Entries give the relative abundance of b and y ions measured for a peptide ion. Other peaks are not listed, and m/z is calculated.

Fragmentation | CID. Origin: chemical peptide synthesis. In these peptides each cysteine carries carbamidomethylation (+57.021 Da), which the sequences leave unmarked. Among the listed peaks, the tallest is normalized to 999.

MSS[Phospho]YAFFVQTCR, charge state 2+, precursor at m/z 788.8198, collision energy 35
335.150	80	y2
386.078	30	b3
405.700	10	y6^2
436.197	250	y3
479.234	60	y7^2
514.753	60	y8^2
549.141	30	b4
564.256	939	y4
596.284	30	y9^2
620.179	70	b5
663.324	929	y5
679.784	50	y10^2
723.300	80	y11^2
767.247	140	b6
810.393	999	y6
914.315	30	b7
957.461	899	y7
1013.384	40	b8
1028.498	360	y8
1141.442	70	b9
1191.562	110	y9
1242.490	20	b10
1358.560	10	y10
1402.521	40	b11

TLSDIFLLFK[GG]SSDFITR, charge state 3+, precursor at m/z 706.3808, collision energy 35
215.139	70	b2
276.167	40	y2
369.693	10	y6^2
389.251	40	y3
413.209	10	y7^2
417.198	30	b4
530.282	50	b5
534.278	130	y8^2
536.319	110	y4
607.812	210	y9^2
646.866	40	b10^2
651.346	110	y5
664.354	120	y10^2
677.350	50	b6
690.382	40	b11^2
720.896	20	y11^2
733.898	50	b12^2
738.378	90	y6
790.435	30	b7
791.412	40	b13^2
794.430	330	y12^2
825.410	210	y7
850.972	120	y13^2
864.946	20	b14^2
903.519	40	b8
908.486	180	y14^2
952.002	999	y15^2
972.012	60	b16^2
1008.544	40	y16^2
1050.587	20	b9
1067.548	40	y8
1214.616	20	y9

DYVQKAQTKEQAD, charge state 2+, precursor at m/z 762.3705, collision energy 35
279.098	87	b2
378.166	43	b3
462.183	152	y4
506.225	22	b4
531.783	43	b9^2
573.791	109	y10^2
590.278	217	y5
596.304	22	b10^2
623.325	217	y11^2
634.320	217	b5
660.333	326	b11^2
691.326	348	y6
695.852	825	b12^2
704.857	782	y12^2
705.357	999	b6
819.384	109	y7
833.415	87	b7
890.421	456	y8
934.463	87	b8
1018.516	109	y9
1062.558	65	b9
1146.575	22	y10
1191.600	217	b10
1245.643	43	y11
1319.659	43	b11

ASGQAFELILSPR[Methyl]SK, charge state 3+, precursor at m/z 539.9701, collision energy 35
159.076	20	b2
294.677	40	y5^2
344.156	30	b4
407.761	20	y7^2
415.194	30	b5
464.303	20	y8^2
528.824	380	y9^2
602.358	170	y10^2
637.877	410	y11^2
701.906	100	y12^2
730.417	999	y13^2
773.933	180	y14^2

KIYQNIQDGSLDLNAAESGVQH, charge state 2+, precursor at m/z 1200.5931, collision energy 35
383.204	20	y3
405.250	30	b3
440.225	80	y4
527.257	230	y5
533.308	40	b4
630.833	100	b11^2
647.351	60	b5
656.300	150	y6
727.337	230	y7
744.888	40	b13^2
760.435	150	b6
798.374	210	y8
801.910	10	b14^2
837.428	40	b15^2
872.947	70	b16^2
877.421	20	y17^2
888.494	150	b7
912.417	290	y9
937.468	30	b17^2
998.472	20	y19^2
1003.521	999	b8
1009.495	60	b19^2
1025.501	549	y10
1059.029	20	b20^2
1060.542	60	b9
1080.004	40	y20^2
1123.058	40	b21^2
1136.546	30	y21^2
1140.528	290	y11
1147.574	120	b10

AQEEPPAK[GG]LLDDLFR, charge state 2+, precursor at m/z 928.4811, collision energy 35
322.187	10	y2
329.146	10	b3
435.271	40	y3
458.188	20	b4
550.298	70	y4
602.838	10	y9^2
651.364	30	y10^2
665.325	50	y5
699.891	999	y11^2
723.331	10	b7
778.409	50	y6
828.933	10	y13^2
891.493	80	y7
892.963	40	y14^2
965.469	30	b8
1078.553	10	b9
1133.631	30	y8
1191.637	10	b10
1204.668	10	y9
1301.721	40	y10
1306.664	20	b11
1398.774	190	y11
1421.691	10	b12
1527.817	10	y12

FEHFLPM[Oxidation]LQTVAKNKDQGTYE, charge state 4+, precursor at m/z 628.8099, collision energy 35
277.118	59	b2
311.124	59	y2
385.188	59	y10^3
386.195	118	b6^2
414.177	35	b3
420.690	12	y7^2
451.893	12	y12^3
459.713	552	b7^2
469.193	24	y4
477.712	24	y8^2
494.579	47	y13^3
516.255	364	b8^2
520.274	24	b13^3
532.274	94	y14^3
541.759	24	y9^2
558.289	35	b14^3
561.246	35	b4
577.278	129	y10^2
580.284	282	b9^2
581.286	400	y15^3
597.251	59	y5
600.987	35	b15^3
613.637	411	y16^3
639.329	35	b16^3
651.331	35	y17^3
674.330	435	b5
677.336	999	y12^2
680.342	106	b11^2
682.016	24	b17^3
701.023	12	b18^3
712.278	24	y6
715.860	71	b12^2
734.705	212	b19^3
741.365	588	y13^2
746.040	71	y19^3
771.382	59	b6
779.908	94	b13^2
789.055	717	y20^3
797.907	646	y14^2
836.929	24	b14^2
871.425	118	y15^2
918.418	141	b7
919.951	106	y16^2
954.416	94	y8
1031.502	35	b8
1051.030	12	b18^2

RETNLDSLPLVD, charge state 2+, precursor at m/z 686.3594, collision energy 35
233.113	20	y2
443.250	410	y4
465.238	20	b8^2
513.764	80	b9^2
556.334	50	y5
570.306	250	b10^2
614.326	30	b5
619.841	999	b11^2
643.366	30	y6
729.353	30	b6
758.393	20	y7
816.385	30	b7
929.469	699	b8
1139.605	130	b10

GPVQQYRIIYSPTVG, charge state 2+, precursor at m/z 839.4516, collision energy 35
373.208	318	y4
460.240	284	y5
623.304	114	y6
653.351	68	b11^2
673.330	34	b6
701.878	45	b12^2
712.880	11	y12^2
736.388	68	y7
752.401	250	b13^2
801.936	999	b14^2
829.432	23	b7
942.516	91	b8
1005.573	34	y9
1055.600	420	b9
1168.636	34	y10
1218.663	681	b10
1296.695	11	y11
1305.695	636	b11

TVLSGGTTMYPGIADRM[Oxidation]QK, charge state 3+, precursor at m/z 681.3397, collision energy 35
201.123	30	b2
314.207	30	b3
401.239	20	b4
516.269	10	y9^2
597.800	20	y10^2
663.321	70	y11^2
713.844	70	y12^2
764.372	50	y6
792.879	150	y14^2
821.390	290	y15^2
848.418	10	b9
864.906	569	y16^2
921.448	999	y17^2

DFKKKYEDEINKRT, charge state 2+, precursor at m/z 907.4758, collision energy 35
391.198	10	b3
502.754	20	y8^2
518.305	50	y4
519.293	60	b4
584.286	30	y9^2
592.285	10	b9^2
631.389	60	y5
647.388	130	b5
648.333	80	y10^2
648.827	10	b10^2
705.849	320	b11^2
712.381	110	y11^2
760.431	390	y6
769.896	80	b12^2
776.428	999	y12^2
810.451	150	b6
847.947	10	b13^2
875.458	30	y7
939.493	10	b7
1004.501	20	y8
1054.520	500	b8
1167.564	150	y9
1295.659	70	y10
1296.647	60	b10
1538.785	10	b12
1551.849	50	y12

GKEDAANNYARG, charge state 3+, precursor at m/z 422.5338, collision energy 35
186.124	50	b2
232.140	40	y2
233.624	50	y4^2
251.119	20	b5^2
286.637	170	b6^2
290.646	80	y5^2
303.178	999	y3
343.659	230	b7^2
347.667	210	y6^2
383.186	110	y7^2
400.680	270	b8^2
430.193	30	b4
466.241	410	y4
482.212	400	b9^2
501.230	90	b5
517.731	10	b10^2
540.739	20	y10^2
572.267	190	b6
580.284	220	y5
595.781	20	b11^2
686.310	60	b7
694.327	40	y6
800.353	40	b8

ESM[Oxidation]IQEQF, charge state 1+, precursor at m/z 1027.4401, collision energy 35
364.117	36	b3
477.201	60	b4
551.246	156	y4
605.260	253	b5
664.330	132	y5
734.303	590	b6
811.365	84	y6
862.361	999	b7